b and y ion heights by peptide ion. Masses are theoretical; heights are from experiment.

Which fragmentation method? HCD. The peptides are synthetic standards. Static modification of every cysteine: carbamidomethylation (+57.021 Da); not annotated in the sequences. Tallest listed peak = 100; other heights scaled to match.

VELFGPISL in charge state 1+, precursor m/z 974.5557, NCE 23
219.134 | 2 y2
229.118 | 3 b2
342.202 | 11 b3
429.271 | 79 y4
486.292 | 100 y5
489.271 | 9 b4
546.292 | 14 b5
633.361 | 55 y6
643.345 | 9 b6
746.445 | 35 y7
756.429 | 64 b7
843.461 | 32 b8
875.487 | 2 y8

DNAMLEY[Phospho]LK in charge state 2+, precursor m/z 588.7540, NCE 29
147.113 | 6 y1
230.077 | 69 b2
260.197 | 5 y2
301.114 | 50 b3
432.155 | 6 b4
503.227 | 21 y3
632.269 | 39 y4
745.353 | 100 y5
876.394 | 57 y6
947.431 | 31 y7

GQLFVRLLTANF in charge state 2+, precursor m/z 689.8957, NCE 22
166.086 | 13 y1
186.087 | 54 b2
280.129 | 75 y2
299.171 | 31 b3
351.166 | 25 y3
446.240 | 10 b4
452.214 | 58 y4
464.292 | 2 b8^2+
514.816 | 14 b9^2+
540.814 | 2 y9^2+
545.308 | 8 b5
550.335 | 14 b10^2+
565.298 | 7 y5
597.356 | 6 y10^2+
607.356 | 43 b11^2+
678.382 | 4 y6
701.409 | 7 b6
814.493 | 12 b7
834.483 | 19 y7
927.577 | 100 b8
933.552 | 22 y8
1028.625 | 40 b9
1080.620 | 32 y9
1099.662 | 57 b10
1193.704 | 20 y10
1213.705 | 8 b11

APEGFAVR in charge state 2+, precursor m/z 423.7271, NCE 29
169.097 | 14 b2
175.119 | 7 y1
274.187 | 3 y2
298.140 | 3 b3
345.224 | 7 y3
388.208 | 100 y7^2+
492.293 | 6 y4
549.314 | 54 y5
678.357 | 61 y6
775.410 | 8 y7